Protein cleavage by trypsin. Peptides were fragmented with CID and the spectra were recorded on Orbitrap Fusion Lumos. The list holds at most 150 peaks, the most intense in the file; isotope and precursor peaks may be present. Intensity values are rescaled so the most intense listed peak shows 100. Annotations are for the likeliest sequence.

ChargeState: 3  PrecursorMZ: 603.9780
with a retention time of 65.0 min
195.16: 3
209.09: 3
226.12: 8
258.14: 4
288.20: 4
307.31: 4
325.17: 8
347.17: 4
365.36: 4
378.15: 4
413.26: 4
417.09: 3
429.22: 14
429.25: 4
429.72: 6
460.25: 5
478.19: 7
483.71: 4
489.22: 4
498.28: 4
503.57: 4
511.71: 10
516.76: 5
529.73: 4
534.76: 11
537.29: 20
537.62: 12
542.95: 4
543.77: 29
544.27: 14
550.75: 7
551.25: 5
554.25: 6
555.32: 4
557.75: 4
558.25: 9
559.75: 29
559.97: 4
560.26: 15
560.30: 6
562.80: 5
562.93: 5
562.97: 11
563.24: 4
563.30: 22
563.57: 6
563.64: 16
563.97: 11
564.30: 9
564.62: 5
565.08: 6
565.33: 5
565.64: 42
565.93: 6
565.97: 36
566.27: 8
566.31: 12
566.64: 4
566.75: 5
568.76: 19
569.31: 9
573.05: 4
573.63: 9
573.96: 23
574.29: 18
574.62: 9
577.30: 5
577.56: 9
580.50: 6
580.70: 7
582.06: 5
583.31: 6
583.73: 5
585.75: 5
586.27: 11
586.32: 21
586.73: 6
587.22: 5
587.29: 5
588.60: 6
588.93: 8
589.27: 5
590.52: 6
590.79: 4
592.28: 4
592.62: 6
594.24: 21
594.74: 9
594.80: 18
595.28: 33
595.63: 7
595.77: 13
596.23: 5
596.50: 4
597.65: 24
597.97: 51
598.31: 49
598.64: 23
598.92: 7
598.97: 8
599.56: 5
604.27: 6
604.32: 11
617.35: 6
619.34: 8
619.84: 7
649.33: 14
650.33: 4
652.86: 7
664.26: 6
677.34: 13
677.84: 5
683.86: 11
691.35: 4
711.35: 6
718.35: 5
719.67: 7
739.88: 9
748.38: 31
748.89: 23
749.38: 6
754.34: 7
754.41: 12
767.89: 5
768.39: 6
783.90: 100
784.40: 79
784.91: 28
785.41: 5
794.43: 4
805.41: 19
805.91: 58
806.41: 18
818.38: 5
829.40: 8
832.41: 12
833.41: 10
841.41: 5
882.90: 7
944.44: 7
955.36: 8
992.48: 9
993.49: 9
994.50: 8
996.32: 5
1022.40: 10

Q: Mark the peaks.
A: 226.12 = b2-H2O; 258.14 = y2-H2O; 498.28 = y8++; 562.80 = y9++; 565.64 = y14+++; 565.97 = y14+++ 13C; 566.31 = y14+++ 13C2; 566.64 = y14+++ 13C3; 597.97 = parent-H2O+++; 598.31 = parent-H2O+++ 13C; 598.64 = parent-H2O+++ 13C2; 598.97 = parent-H2O+++ 13C3; 617.35 = y5; 619.34 = y10++; 619.84 = y10++ 13C; 683.86 = y11++; 711.35 = b12++; 739.88 = y12-NH3++; 748.38 = y12++; 748.89 = y12++ 13C; 749.38 = y12++ 13C2; 754.41 = y6; 767.89 = b13++; 768.39 = b13++ 13C; 783.90 = y13++; 784.40 = y13++ 13C; 784.91 = y13++ 13C2; 785.41 = y13++ 13C3; 832.41 = b14++

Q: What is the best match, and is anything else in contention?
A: DKAEEIEQLHEVIEK
Reliability: secure